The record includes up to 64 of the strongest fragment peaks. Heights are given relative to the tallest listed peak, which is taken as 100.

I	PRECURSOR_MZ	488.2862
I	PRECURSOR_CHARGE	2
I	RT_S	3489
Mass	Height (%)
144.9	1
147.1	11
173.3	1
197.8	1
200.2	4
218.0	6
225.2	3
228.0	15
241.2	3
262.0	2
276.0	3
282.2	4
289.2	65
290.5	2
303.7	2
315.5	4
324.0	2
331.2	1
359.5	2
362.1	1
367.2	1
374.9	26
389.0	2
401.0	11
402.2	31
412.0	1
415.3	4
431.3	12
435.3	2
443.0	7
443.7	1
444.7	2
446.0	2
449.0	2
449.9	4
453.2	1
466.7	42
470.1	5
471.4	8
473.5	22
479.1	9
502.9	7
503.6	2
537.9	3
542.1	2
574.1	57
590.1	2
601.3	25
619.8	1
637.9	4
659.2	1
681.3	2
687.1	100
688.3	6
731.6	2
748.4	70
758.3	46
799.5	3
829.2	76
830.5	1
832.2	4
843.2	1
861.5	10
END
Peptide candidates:
1) (+43.01)-AIFQAIAAK (confidence 0.90)
Formula: C45H74N12O12
Precursor mass error: +3.0 ppm
Share of listed intensity explained: 75%
Protein: 6-phosphogluconate dehydrogenase, decarboxylating (Pgd, Q9DCD0)
Order taken from the database: Q4-A5
Peak annotations:
m/z 147.1: y1
m/z 218.0: y2
m/z 228.0: b2
m/z 289.2: y3
m/z 374.9: b3
m/z 402.2: y4
m/z 431.3: y8(2+)
m/z 479.1: precursor-H2O(2+)
m/z 574.1: b5
m/z 601.3: y6
m/z 687.1: b6
m/z 688.3: b6 13C
m/z 748.4: y7
m/z 758.3: b7
m/z 829.2: b8
m/z 861.5: y8

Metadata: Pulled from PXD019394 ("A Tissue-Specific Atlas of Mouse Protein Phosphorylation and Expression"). The sample analysed here came from Mus musculus. Conditions of this sample: run type: fraction series; material: testis; extract: phosphopeptides, SCX-IMAC enrichment; fraction: 3. Enzyme used for proteolysis: trypsin. Mass spectrometer: LTQ Orbitrap. Fragmentation method: CID. Fragment m/z values are accurate only to about 0.5.